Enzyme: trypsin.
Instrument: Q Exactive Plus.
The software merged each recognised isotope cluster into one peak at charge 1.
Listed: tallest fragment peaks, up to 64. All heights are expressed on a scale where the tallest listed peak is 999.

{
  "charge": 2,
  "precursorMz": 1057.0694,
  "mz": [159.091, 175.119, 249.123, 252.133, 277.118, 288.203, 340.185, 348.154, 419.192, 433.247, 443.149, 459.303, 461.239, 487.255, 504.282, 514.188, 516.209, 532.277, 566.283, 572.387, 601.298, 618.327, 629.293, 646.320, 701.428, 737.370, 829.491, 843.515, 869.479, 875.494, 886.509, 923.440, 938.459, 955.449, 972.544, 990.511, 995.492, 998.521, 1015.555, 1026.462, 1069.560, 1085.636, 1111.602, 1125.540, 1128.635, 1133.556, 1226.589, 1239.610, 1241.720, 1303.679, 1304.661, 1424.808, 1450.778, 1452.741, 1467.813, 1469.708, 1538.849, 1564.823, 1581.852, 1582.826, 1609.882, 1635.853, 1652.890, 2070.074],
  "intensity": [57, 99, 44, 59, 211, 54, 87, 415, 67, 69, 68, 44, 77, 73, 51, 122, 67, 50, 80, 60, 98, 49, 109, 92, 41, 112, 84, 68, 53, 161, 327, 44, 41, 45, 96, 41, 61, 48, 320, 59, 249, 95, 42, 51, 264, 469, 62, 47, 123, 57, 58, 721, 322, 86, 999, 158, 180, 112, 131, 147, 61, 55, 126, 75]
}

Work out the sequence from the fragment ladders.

With m/z 1057.0694 and charge 2+, the precursor has a neutral mass of 2112.124 Da.

The y ions, taken from the C-terminus, build up from water plus a proton (19.018):
y1 175.119: +156.101 = R
y2 288.203: +113.084 = L/I
y3 459.303: +171.100 = K(+43.01)
y4 572.387: +113.084 = L/I
y5 701.428: +129.041 = E
y ion 829.491: +128.063 = possibly Q, or A + G
y ion 886.509: +57.018 = G
y ion 1015.555: +129.046 = E
y ion 1128.635: +113.080 = L/I
y ion 1241.720: +113.085 = L/I
y ion 1467.813: +226.093 = possibly E + P
y ion 1581.852: +114.039 = N
y ion 1652.890: +71.038 = A
Last y ion to MH+: 460.24 = a gap, not read here

From a start of one proton (1.007), the b ions read from the N-terminal end:
b2 277.118: +276.111 = possibly E + F
b3 348.154: +71.036 = A
b4 461.239: +113.085 = L/I
b5 532.277: +71.038 = A
b6 646.320: +114.043 = N

These singly charged ions give only part of the sequence: {276.111}ALAN{226.093}LLEG{128.063}ELK(+43.01)LR. I and L are not distinguished.

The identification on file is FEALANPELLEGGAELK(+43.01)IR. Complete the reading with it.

276.111: FE, 276.111 by calculation
226.093: PE, 226.095 by calculation
128.063: GA, 128.059 by calculation
Calculated mass 2112.122 Da; observed 2112.124 Da.

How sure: 0.90
Explained peaks: 175.119 y1, 249.123 a2, 277.118 b2, 288.203 y2, 340.185 int. PEL, 348.154 b3, 433.247 a4, 459.303 y3, 461.239 b4, 504.282 a5, 532.277 b5, 572.387 y4, 618.327 a6, 629.293 b6-NH3, 646.320 b6, 701.428 y5, 829.491 y7, 869.479 y8-NH3, 886.509 y8, 998.521 y9-NH3, 1015.555 y9, 1111.602 y10-NH3, 1128.635 y10, 1241.720 y11, 1450.778 y13-NH3, 1467.813 y13, 1564.823 y14-NH3, 1581.852 y14, 1652.890 y15